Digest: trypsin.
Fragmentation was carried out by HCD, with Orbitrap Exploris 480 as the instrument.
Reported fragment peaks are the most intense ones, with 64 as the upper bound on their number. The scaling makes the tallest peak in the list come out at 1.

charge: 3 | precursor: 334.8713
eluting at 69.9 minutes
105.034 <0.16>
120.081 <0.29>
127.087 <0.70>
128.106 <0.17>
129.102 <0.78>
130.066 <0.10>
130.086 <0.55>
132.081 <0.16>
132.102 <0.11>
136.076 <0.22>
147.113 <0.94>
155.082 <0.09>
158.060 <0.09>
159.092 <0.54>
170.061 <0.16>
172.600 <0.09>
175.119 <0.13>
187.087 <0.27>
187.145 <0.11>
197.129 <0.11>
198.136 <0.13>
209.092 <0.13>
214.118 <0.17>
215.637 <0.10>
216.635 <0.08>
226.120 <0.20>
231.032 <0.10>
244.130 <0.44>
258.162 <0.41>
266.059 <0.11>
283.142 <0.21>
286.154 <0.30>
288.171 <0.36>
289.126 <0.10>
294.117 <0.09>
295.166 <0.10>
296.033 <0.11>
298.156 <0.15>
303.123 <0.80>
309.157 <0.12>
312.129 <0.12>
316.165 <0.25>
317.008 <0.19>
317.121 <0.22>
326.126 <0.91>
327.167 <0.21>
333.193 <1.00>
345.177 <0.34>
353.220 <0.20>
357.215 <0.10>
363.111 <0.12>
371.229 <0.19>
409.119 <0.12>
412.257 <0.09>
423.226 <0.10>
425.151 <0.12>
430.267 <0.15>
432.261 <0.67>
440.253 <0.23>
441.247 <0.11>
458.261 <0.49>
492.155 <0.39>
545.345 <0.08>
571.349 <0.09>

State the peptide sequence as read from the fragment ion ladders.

Precursor at m/z 334.8713 and 3+, hence neutral mass 1001.592 Da.

y series read C-terminus first; origin at water plus a proton (19.018):
y1 147.113: +128.095 = K
y2 333.193: +186.080 = W
y3 432.261: +99.068 = V
y4 545.345: +113.084 = L/I
Subtract the last y ion from the whole peptide (MH+): 457.25 = an open gap

b ions: N-terminus first, starting mass one proton (1.007):
b2 244.130: +243.123 = a gap that may be D + K, or R + S (this step gives no order)
b3 345.177: +101.047 = T
b4 458.261: +113.084 = L/I
b5 571.349: +113.088 = L/I
Gap between the last b ion and the whole peptide (MH+, less water): 413.24 = an open gap

Result: [243.123 Da]TLLVWK, incomplete where a mass is shown. Any L could be I.

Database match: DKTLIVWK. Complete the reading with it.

243.123 Da is DK, whose residues add up to 243.122.
Its calculated mass is 1001.591 Da, and the precursor gives 1001.592.

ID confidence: 98%
Assigned peaks: 129.102 = y1-H2O; 130.086 = y1-NH3; 147.113 = y1; 159.092 = imm. W; 216.635 = y3²⁺; 226.120 = b2-H2O; 244.130 = b2; 316.165 = y2-NH3; 327.167 = b3-H2O; 333.193 = y2; 345.177 = b3; 430.267 = a4; 432.261 = y3; 440.253 = b4-H2O; 458.261 = b4; 545.345 = y4; 571.349 = b5